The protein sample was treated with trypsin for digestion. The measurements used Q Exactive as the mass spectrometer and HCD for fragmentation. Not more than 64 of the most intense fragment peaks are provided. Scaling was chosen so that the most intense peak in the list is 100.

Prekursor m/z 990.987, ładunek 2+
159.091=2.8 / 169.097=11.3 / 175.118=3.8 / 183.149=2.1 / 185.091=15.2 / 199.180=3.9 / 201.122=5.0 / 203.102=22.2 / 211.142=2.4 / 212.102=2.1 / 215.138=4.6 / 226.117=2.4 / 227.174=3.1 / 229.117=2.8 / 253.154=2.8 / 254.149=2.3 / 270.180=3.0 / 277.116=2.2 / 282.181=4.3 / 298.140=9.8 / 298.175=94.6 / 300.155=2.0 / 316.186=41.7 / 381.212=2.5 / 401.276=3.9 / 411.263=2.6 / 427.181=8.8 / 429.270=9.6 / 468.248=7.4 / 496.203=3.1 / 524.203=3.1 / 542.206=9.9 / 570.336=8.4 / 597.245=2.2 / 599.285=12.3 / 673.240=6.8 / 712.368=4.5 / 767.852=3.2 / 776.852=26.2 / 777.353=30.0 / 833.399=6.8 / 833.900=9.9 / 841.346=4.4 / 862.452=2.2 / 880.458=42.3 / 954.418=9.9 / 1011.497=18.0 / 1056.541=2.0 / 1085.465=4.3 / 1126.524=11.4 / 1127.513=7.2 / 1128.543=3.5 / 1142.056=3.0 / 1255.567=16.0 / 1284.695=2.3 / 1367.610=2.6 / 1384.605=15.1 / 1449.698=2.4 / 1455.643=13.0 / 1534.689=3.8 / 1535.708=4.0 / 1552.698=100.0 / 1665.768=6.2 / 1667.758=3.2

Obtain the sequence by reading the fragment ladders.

Taking the precursor at m/z 990.987 with its charge of 2+, we get a neutral mass of 1979.959 Da.

Stepping through the y ions from the C-terminus, beginning from water plus a proton (19.018):
y(n) 381.212: +362.194 = a gap that this step does not resolve
y(n) 468.248: +87.036 = S
y(n) 599.285: +131.037 = M
y(n) 712.368: +113.083 = L/I
y(n) 880.458: +168.090 = a gap that fits A + P (order open)
y(n) 1011.497: +131.039 = M
y(n) 1126.524: +115.027 = D
y(n) 1255.567: +129.043 = E
y(n) 1384.605: +129.038 = E
y(n) 1455.643: +71.038 = A
y(n) 1552.698: +97.055 = P
y(n) 1665.768: +113.070 = L/I
The last y ion falls 315.20 short of MH+, which corresponds to a gap that this step does not resolve

b ladder, read from the N-terminal end, beginning with a proton (1.007):
b2 203.102: +202.095 = a gap that fits A + M, or T + T (order open)
b3 316.186: +113.084 = L/I
b4 429.270: +113.084 = L/I

What the steps support is {202.095}LLPAEEDM{168.090}LMS{362.194}; they leave the rest open. Any L could be I.

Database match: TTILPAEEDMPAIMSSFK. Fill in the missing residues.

202.095 = TT (calculated 202.095)
168.090 = PA (calculated 168.090)
362.194 = SFK (calculated 362.195)
Whole peptide: calculated 1979.958 Da, measured 1979.959.

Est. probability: 99%
Fragment assignments:
381.21  y(3)
468.25  y(4)
599.29  y(5)
712.37  y(6)
880.46  y(8)
1011.50  y(9)
1126.52  y(10)
1255.57  y(11)
1384.61  y(12)
1455.64  y(13)
1552.70  y(14)
776.85  y(14)(2+)
1665.77  y(15)
833.40  y(15)(2+)
203.10  b(2)
316.19  b(3)
429.27  b(4)
862.45  y(8)-H2O
1534.69  y(14)-H2O
767.85  y(14)-H2O(2+)
185.09  b(2)-H2O
298.18  b(3)-H2O
411.26  b(4)-H2O
401.28  a(4)
169.10  PA internal
183.15  LP-CO internal
199.18  IL-CO internal
211.14  LP internal
215.14  TI internal
227.17  IL internal
282.18  LPA internal
298.14  PAE internal
427.18  PAEE internal
542.21  PAEED internal
777.35  y(14)(2+) iso1
833.90  y(15)(2+) iso1